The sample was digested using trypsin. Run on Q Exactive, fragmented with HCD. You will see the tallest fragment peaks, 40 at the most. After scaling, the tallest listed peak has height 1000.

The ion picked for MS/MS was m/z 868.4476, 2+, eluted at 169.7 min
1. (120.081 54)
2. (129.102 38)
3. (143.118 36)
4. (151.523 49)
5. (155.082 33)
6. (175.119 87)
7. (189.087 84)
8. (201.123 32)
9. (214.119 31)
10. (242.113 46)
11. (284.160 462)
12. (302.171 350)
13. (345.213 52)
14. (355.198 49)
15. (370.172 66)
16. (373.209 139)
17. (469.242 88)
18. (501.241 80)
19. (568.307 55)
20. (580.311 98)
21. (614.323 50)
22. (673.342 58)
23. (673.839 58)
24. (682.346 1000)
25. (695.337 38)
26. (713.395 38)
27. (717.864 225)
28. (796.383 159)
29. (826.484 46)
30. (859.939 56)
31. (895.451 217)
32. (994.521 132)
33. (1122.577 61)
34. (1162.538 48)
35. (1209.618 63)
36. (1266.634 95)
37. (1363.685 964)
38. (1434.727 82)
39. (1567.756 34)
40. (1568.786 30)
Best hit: TSLAPGSQVVSD[+57.0215]YLNK
Posterior probability: 0.70
Precursor neutral mass: 1734.881 Da
Labelled peaks: y6 at 796.383; y7 +V at 895.451; y8 +V at 994.521; y9 +Q at 1122.577; y10 +S at 1209.618; y11 +G at 1266.634; y12 +P at 1363.685; y12(2+) at 682.346; y13 +A at 1434.727; y13(2+) at 717.864; b2 +TS at 189.087; b3 +L at 302.171; b4 +A at 373.209; y1-H2O at 129.102; y12-H2O(2+) at 673.342; y12-NH3(2+) at 673.839; b3-H2O at 284.160; b4-H2O at 355.198; a4 at 345.213; precursor-NH3(2+) at 859.939; internal PG at 155.082; internal SL at 201.123; internal PGS at 242.113; internal PGSQ at 370.172; internal PGSQV at 469.242; internal PGSQVV at 568.307